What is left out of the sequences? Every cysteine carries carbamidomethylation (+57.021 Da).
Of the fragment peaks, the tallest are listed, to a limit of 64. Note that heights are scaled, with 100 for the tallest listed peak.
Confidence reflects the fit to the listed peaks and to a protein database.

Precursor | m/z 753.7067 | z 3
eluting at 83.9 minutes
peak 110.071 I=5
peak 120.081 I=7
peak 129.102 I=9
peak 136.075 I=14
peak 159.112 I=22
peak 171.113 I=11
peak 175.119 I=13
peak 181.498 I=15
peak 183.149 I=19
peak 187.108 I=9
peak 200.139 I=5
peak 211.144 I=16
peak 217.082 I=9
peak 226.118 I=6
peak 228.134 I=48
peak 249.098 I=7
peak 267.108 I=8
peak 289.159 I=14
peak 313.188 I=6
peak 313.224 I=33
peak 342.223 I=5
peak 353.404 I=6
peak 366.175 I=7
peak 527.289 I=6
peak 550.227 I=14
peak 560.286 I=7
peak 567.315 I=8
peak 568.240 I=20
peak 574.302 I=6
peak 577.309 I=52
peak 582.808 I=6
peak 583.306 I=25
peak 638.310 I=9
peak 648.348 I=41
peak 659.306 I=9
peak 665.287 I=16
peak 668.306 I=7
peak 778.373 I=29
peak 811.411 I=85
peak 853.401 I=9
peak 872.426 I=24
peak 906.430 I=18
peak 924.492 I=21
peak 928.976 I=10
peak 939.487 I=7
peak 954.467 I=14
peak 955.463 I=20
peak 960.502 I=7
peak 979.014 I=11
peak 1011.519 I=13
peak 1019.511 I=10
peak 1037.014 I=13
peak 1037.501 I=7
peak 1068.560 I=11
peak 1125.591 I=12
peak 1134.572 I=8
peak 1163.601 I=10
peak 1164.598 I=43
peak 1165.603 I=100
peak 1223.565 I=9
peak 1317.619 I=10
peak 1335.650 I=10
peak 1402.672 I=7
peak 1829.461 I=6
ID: EHVSDPLQLDNSLYAPSFAR (confidence 99%)
Modifications: none
Theoretical neutral mass: 2258.0968 Da
Error: +0.7 ppm
Bonds covered: 13 of 19
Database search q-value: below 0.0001
Protein match: DNA-directed RNA polymerase subunit beta (POLR3B, S8GA09)
Protein positions: 1049-1068
Organism: Toxoplasma gondii
Measured neutral mass: 2258.098 Da
Residues whose order the peaks leave open: E1-H2, S4-D5, D10-N11, P16-A19
Matched peaks:
peak 110.071 I=5 = imm(H)
peak 120.081 I=7 = imm(F)
peak 129.102 I=9 = unknown
peak 136.075 I=14 = imm(Y)
peak 159.112 I=22 = int. VS-CO
peak 171.113 I=11 = unknown
peak 175.119 I=13 = y1+
peak 181.498 I=15 = unknown
peak 183.149 I=19 = int. PL-CO
peak 187.108 I=9 = int. VS
peak 200.139 I=5 = unknown
peak 211.144 I=16 = int. PL
peak 217.082 I=9 = unknown
peak 226.118 I=6 = unknown
peak 228.134 I=48 = unknown
peak 249.098 I=7 = b2-H2O+
peak 267.108 I=8 = b2+
peak 289.159 I=14 = y5++
peak 313.188 I=6 = unknown
peak 313.224 I=33 = unknown
peak 342.223 I=5 = unknown
peak 353.404 I=6 = unknown
peak 366.175 I=7 = b3+
peak 527.289 I=6 = unknown
peak 550.227 I=14 = b5-H2O+
peak 560.286 I=7 = y5-NH3+
peak 567.315 I=8 = int. PLQLD
peak 568.240 I=20 = b5+
peak 574.302 I=6 = unknown
peak 577.309 I=52 = y5+
peak 582.808 I=6 = unknown
peak 583.306 I=25 = unknown
peak 638.310 I=9 = unknown
peak 648.348 I=41 = y6+
peak 659.306 I=9 = b12-H2O++
peak 665.287 I=16 = b6+
peak 668.306 I=7 = b12++
peak 778.373 I=29 = b7+
peak 811.411 I=85 = y7+
peak 853.401 I=9 = unknown
peak 872.426 I=24 = unknown
peak 906.430 I=18 = b8+
peak 924.492 I=21 = y8+
peak 928.976 I=10 = unknown
peak 939.487 I=7 = unknown
peak 954.467 I=14 = unknown
peak 955.463 I=20 = unknown
peak 960.502 I=7 = unknown
peak 979.014 I=11 = unknown
peak 1011.519 I=13 = y9+
peak 1019.511 I=10 = b9+
peak 1037.014 I=13 = unknown
peak 1037.501 I=7 = unknown
peak 1068.560 I=11 = unknown
peak 1125.591 I=12 = unknown
peak 1134.572 I=8 = unknown
peak 1163.601 I=10 = unknown
peak 1164.598 I=43 = unknown
peak 1165.603 I=100 = unknown
peak 1223.565 I=9 = y11-NH3+
peak 1317.619 I=10 = b12-H2O+
peak 1335.650 I=10 = y12-H2O+
peak 1402.672 I=7 = unknown
peak 1829.461 I=6 = unknown

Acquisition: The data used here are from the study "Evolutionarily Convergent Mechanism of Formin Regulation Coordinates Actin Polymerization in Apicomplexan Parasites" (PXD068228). The biological material was derived from Toxoplasma gondii ME49. The sample: strain: ME49; extract: in-gel tryptic digest. The proteins were cleaved with trypsin. Instrument = Orbitrap Eclipse.